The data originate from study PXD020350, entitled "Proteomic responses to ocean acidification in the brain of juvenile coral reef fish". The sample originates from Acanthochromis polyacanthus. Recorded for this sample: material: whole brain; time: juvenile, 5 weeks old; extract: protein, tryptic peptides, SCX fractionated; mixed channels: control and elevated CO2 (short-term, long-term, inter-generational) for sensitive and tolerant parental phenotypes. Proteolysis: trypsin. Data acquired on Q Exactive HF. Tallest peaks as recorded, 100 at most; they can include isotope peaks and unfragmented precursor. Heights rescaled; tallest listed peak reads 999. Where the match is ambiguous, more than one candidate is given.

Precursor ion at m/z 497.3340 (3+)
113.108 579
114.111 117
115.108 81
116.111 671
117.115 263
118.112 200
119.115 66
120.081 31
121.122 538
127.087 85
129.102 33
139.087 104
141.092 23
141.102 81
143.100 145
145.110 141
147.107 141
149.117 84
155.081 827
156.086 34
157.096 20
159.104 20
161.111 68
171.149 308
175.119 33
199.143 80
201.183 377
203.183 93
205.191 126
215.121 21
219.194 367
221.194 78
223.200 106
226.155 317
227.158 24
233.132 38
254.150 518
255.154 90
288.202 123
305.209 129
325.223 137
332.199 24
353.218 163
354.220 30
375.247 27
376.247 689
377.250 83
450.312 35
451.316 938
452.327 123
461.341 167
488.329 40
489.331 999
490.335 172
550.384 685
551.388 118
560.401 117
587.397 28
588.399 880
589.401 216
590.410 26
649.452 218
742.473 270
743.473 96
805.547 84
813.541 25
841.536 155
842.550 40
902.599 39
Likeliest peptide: (itraq8)-ALVPGVVVK(itraq8)
Est. probability: 99%
Elemental formula: C56[13C]14H124N16[15N]2O16; Monoisotopic mass: 1488.9853 Da; Intensity explained: 78%; Cleavages seen: 8 of 8; Taxon: Acanthochromis polyacanthus; Observed mass: 1488.980 Da
Ions assigned:
* 489.331 = b2
* 451.316 = y1
* 588.399 = b3
* 155.081 = internal PG
* 376.247 = b1
* 550.384 = y2
* 116.111 = reporter ion
* 113.108 = reporter ion
* 121.122 = reporter ion
* 254.150 = internal VPG
* 171.149 = internal VV-CO
* 742.473 = b5
* 117.115 = reporter ion
* 649.452 = y3
* 589.401 = b3 13C
* 118.112 = reporter ion
* 490.335 = b2 13C
* 461.341 = a2
* 353.218 = internal VPGV
* 841.536 = b6
* 305.209 = tag ion
* 551.388 = y2 13C
* 560.401 = a3
* 114.111 = reporter ion
* 743.473 = b5 13C
* 255.154 = internal VPG 13C
* 127.087 = internal PG-CO
* 805.547 = y5
* 377.250 = b1 13C
* 115.108 = reporter ion
* 199.143 = internal VV
* 119.115 = reporter ion
* 902.599 = y6
* 156.086 = internal PG 13C
* 129.102 = internal GV-CO
* 354.220 = internal VPGV 13C
* 813.541 = a6
* 157.096 = internal GV